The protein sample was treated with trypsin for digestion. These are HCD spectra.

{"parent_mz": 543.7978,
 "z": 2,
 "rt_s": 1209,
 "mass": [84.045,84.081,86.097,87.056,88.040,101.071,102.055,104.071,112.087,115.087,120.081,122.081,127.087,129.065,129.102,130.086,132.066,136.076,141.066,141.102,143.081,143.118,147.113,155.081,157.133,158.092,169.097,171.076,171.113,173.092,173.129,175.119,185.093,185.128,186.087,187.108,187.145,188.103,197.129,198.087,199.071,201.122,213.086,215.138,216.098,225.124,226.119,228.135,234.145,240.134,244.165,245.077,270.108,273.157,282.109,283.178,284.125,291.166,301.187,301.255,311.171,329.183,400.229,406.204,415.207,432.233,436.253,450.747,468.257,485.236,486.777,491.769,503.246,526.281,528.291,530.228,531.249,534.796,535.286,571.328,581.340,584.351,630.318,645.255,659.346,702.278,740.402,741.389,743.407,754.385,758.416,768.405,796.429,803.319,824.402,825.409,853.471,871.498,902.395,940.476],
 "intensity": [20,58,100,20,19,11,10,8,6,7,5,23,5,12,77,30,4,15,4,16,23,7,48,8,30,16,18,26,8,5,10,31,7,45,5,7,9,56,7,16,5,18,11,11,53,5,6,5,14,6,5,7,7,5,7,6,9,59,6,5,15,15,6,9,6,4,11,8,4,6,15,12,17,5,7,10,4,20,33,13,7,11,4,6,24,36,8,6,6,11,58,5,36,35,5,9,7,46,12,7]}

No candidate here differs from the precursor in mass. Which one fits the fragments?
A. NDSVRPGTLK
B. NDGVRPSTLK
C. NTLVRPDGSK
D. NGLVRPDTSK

It's C: NTLVRPDGSK. Matched ions (b and y): 3 for A, 3 for B, 14 for C and 4 for D.

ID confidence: high
Peak assignments: 86.097 (imm. L/I) | 129.102 (y1-H2O) | 291.166 (y3) | 84.081 (imm. K-NH3) | 758.416 (y7) | 188.103 (a2) | 216.098 (b2) | 147.113 (y1) | 871.498 (y8) | 796.429 (b7) | 535.286 (parent-NH3 2+) | 130.086 (y1-NH3) | 659.346 (y6) | 87.056 (a1) | 534.796 (parent-H2O 2+) | 88.040 (imm. D) | 503.246 (y5) | 198.087 (b2-H2O) | 329.183 (b3) | 311.171 (b3-H2O) | 486.777 (y9 2+) | 234.145 (y2) | 215.138 (internal TL) | 436.253 (y8 2+) | 213.086 (internal PD) | 584.351 (b5) | 187.145 (internal TL-CO) | 740.402 (y7-H2O) | 185.093 (internal PD-CO) | 197.129 (internal TL-H2O) | 940.476 (b9) | 270.108 (internal PDG) | 485.236 (y5-H2O) | 301.187 (a3) | 741.389 (y7-NH3) | 112.087 (imm. R-NH3) | 199.071 (b2-NH3) | 273.157 (y3-H2O) | 468.257 (internal VRPD)